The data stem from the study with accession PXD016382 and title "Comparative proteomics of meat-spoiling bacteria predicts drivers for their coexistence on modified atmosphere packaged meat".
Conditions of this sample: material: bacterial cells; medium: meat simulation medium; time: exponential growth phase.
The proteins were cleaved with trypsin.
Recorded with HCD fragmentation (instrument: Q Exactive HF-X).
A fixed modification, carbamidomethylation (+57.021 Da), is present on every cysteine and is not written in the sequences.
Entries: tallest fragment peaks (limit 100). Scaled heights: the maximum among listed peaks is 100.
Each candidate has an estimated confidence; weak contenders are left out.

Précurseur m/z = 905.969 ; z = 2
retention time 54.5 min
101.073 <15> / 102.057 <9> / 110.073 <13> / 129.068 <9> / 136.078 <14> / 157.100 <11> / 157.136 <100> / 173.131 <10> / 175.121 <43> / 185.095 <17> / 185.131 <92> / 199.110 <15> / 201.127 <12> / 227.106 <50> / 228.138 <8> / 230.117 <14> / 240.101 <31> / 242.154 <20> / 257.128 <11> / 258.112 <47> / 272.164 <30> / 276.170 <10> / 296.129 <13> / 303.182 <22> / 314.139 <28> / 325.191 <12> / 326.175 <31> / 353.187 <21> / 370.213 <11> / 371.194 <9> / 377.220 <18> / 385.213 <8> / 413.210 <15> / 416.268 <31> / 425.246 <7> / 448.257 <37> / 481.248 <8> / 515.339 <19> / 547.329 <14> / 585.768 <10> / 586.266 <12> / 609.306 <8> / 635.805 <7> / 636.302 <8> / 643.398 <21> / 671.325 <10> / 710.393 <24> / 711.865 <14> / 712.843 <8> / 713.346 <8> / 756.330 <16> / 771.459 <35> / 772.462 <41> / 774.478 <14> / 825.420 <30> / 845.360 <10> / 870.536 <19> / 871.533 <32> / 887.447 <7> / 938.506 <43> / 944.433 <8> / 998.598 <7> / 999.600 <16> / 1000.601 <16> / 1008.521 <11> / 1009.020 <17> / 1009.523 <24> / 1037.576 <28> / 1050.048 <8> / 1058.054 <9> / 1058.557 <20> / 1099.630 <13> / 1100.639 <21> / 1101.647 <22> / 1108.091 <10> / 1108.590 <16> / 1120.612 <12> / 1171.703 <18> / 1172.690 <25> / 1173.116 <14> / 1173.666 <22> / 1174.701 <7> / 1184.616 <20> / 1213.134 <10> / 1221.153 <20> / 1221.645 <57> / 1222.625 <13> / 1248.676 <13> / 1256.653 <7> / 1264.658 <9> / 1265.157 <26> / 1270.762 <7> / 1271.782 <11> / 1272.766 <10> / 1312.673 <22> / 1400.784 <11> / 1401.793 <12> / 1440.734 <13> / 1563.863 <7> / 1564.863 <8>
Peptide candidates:
1. EQIQQM[+15.9949]VLDYVATTR, very high, 99%
Modifications: oxidation on M6
Backbone bonds with an ion: 13 of 14
Protein match: Glutamine--fructose-6-phosphate aminotransferase [isomerizing] (glmS, A0A2X0QFP9)
Neutral mass: 1809.923 Da
Residues whose order the peaks leave open: E1-Q2
Peak annotations: 101.073: immonium Q | 102.057: a1 | 136.078: immonium Y | 175.121: y1 | 230.117: a2 | 240.101: b2-H2O | 258.112: b2 | 272.164: VAT internal | 276.170: y2 | 353.187: b3-H2O | 370.213: QIQ internal | 371.194: b3 | 377.220: y3 | 413.210: y7^2 | 448.257: y4 | 481.248: b4-H2O | 547.329: y5 | 609.306: b5-H2O | 710.393: y6 | 711.865: y12-H2O^2 | 825.420: y7 | 938.506: y8 | 1037.576: y9 | 1120.612: y10-CH4SO | 1184.616: y10 | 1248.676: y11-CH4SO | 1312.673: y11 | 1440.734: y12